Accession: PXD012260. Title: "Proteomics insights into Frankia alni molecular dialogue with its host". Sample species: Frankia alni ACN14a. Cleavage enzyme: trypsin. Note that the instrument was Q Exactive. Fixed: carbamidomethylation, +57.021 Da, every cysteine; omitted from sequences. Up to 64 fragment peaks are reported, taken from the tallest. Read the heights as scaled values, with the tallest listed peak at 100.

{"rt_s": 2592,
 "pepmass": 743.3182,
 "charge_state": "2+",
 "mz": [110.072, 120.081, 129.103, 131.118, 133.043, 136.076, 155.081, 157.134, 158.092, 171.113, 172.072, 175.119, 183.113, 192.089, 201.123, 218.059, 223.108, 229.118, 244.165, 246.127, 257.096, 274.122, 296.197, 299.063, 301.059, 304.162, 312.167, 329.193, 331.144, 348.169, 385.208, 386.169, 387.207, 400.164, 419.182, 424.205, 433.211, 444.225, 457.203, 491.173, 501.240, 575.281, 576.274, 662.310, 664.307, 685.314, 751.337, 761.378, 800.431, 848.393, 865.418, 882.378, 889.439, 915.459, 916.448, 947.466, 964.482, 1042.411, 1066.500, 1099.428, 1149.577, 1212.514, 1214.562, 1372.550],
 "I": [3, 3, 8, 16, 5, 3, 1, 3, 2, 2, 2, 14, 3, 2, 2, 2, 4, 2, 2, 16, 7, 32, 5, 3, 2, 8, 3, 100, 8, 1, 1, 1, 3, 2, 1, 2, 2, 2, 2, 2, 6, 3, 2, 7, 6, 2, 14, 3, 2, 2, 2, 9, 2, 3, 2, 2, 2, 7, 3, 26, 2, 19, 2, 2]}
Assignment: ICLGCMSYGDPGR
Probability: 99%
Mods: only the fixed ones
Error: +0.5 ppm
Explained intensity: 69%
Bonds covered: 11 of 12
From protein: Aldo/keto oxidoreductase, NAD(P)-dependent, related to aryl-alcohol dehydrogenases (FRAAL3972, Q0RIQ3)
Position in protein: 16-28
Taxon: Frankia alni
Neutral mass: 1484.622 Da
Order not fixed by the main ion series: P11-G12
Fragment assignments: imm C(cam) at 133.043, imm Y at 136.076, internal-PG at 155.081, y1-NH3 at 158.092, internal-LG at 171.113, y1 at 175.119, internal-GC at 218.059, a2 at 246.127, b2 at 274.122, y3-NH3 at 312.167, y3 at 329.193, internal-CLG at 331.144, b3 at 387.207, b4 at 444.225, internal-CLGC at 491.173, y5 at 501.240, y6 at 664.307, y7 at 751.337, y8 at 882.378, b9 at 1042.411, y10 at 1099.428, y11 at 1212.514, y12 at 1372.550